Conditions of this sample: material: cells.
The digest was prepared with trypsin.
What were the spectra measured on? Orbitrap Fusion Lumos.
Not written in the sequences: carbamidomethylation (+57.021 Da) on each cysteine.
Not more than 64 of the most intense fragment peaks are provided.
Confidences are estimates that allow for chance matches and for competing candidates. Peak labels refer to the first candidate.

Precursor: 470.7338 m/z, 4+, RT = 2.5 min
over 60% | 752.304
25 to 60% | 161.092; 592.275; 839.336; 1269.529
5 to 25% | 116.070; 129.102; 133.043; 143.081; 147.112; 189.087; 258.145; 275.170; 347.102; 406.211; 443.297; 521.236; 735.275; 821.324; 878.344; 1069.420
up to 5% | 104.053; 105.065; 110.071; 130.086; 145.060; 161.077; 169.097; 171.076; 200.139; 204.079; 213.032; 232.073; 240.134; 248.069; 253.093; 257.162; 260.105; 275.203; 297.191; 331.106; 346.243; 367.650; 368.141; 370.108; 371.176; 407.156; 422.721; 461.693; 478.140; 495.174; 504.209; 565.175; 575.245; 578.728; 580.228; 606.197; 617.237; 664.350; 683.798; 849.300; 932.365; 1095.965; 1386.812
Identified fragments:
147.112,y1
275.203,y2
346.243,y3
443.297,y4
1269.529,b11
683.798,b12^2
129.102,y1-H2O
130.086,y1-NH3
110.071,imm. H
Interpretation: LSHDAESEREDPAPAKK (90%)
Mods: none; Formula: C78H126N24O30; Error: -0.6 ppm; Explained intensity: 15%; Measured neutral mass: 1878.906 Da; Residues whose order the peaks leave open: L1-D11